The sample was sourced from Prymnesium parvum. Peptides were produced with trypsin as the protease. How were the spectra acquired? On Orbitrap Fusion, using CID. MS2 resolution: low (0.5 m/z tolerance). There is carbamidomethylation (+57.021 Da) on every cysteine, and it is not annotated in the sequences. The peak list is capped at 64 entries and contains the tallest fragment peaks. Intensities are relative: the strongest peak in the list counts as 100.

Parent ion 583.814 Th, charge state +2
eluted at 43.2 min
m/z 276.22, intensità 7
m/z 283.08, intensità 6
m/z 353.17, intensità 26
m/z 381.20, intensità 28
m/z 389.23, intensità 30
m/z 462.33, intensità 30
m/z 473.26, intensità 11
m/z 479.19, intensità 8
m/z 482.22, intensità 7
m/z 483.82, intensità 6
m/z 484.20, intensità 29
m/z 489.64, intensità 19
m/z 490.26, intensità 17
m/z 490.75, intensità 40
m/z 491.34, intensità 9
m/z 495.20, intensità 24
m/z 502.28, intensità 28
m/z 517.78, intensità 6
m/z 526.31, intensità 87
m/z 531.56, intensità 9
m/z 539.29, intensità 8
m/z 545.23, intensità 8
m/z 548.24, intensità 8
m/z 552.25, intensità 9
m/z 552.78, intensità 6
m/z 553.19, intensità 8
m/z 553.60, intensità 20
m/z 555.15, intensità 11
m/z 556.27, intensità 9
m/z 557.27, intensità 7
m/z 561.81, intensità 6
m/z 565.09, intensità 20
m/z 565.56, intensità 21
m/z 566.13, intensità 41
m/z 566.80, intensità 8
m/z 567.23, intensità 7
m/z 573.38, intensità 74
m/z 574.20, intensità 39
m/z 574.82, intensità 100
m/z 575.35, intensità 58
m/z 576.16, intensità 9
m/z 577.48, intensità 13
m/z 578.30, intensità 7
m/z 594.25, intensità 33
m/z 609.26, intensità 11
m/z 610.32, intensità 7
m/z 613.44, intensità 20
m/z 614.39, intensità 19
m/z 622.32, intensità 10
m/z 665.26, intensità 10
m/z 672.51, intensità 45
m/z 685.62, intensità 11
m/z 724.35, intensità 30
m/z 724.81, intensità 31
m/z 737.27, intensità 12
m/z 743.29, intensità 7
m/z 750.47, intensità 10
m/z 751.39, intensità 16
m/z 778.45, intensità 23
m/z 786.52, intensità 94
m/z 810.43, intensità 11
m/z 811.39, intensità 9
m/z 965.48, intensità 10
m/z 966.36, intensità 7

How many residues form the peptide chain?
The peptide is 11 residues long.

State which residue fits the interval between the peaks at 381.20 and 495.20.
gap=114.00; residue=asparagine (N); residue mass=114.04

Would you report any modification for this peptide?
No, nothing to report.

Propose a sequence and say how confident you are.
{"DAGHNVAILTR": "99%"}

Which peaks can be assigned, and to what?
{"276.22": "y2", "353.17": "a4", "381.20": "b4", "389.23": "y3", "462.33": "y8^2", "490.75": "y9^2", "495.20": "b5", "502.28": "y4", "526.31": "y10^2", "573.38": "y5", "574.82": "prec-18^2", "594.25": "b6", "665.26": "b7", "672.51": "y6", "778.45": "b8", "786.52": "y7"}

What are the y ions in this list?
y2, y3, y4, y5, y6, y7, y8, y9 and y10.

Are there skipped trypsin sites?
Zero missed sites.

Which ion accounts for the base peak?
You are looking at prec-18^2 at m/z 574.82, which corresponds to the whole peptide after loss of water.